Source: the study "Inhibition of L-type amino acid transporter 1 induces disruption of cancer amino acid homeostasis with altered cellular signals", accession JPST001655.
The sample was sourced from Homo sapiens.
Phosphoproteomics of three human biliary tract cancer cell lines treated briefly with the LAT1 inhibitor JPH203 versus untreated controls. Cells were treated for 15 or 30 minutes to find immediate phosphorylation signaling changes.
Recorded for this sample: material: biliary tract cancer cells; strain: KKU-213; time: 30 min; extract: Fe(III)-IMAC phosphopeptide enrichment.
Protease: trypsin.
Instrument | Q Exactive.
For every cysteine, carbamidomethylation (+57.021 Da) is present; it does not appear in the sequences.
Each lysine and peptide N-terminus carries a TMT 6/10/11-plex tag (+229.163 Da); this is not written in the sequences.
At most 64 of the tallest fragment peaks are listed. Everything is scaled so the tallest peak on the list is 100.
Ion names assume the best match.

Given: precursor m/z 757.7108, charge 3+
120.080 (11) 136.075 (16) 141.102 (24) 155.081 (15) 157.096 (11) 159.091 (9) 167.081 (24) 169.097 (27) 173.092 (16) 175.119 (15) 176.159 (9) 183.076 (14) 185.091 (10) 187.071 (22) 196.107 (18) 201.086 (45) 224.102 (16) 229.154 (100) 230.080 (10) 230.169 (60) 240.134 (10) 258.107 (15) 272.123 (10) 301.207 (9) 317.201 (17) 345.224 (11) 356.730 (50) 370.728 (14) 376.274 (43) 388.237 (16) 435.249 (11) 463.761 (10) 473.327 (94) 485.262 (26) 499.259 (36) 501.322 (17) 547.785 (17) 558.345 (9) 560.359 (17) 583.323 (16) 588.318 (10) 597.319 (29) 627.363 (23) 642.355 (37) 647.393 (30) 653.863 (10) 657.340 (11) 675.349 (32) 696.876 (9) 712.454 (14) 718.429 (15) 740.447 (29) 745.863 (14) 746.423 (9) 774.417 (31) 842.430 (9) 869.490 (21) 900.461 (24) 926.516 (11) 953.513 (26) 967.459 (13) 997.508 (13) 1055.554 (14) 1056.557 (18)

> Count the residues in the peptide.
Its length is 18 residues.

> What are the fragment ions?
376.27 [y1], 473.33 [y2], 560.36 [y3], 647.39 [y4], 718.43 [y5], 301.21 [b1], 388.24 [b2], 501.32 [b3], 558.35 [b4], 967.46 [b7], 627.36 [b5-H3PO4], 740.45 [b6-H3PO4], 869.49 [b7-H3PO4], 926.52 [b8-H3PO4], 1055.55 [b9-H3PO4], 258.11 [GEA internal], 272.12 [AEA internal], 230.17 [cleaved tag], 1056.56 [b9-H3PO4 M+1]

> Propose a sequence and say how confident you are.
ASLGS[+79.9663]LEGEAEAEASSPK
Reliability: almost certain, 99%